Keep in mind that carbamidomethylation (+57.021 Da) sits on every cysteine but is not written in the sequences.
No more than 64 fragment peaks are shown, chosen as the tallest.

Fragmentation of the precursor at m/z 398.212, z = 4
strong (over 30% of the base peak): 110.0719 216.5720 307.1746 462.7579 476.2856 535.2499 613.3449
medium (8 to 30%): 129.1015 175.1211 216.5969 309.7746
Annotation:
y1 +R	175.1211
y4 +SIT	476.2856
y5 +H	613.3449
y5^2	307.1746
b5	535.2499
y8-18^2	462.7579
imm. H	110.0719
Assignment: KDFGSIESIHSITR
Chance of being right: 90%
Modifications: none; Molecular formula: C69H112N20O23; Backbone bonds with an ion: 4 of 13; Residues the ladder does not order: K1-S5, I6-I9, S11-T13

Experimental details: The biological source of the sample is Streptococcus mutans serotype C. Sample conditions: material: cytoplasmic membrane; medium: Terleckyj defined medium; genotype: sfp deletion. Enzyme: trypsin. Instrument | Q Exactive HF.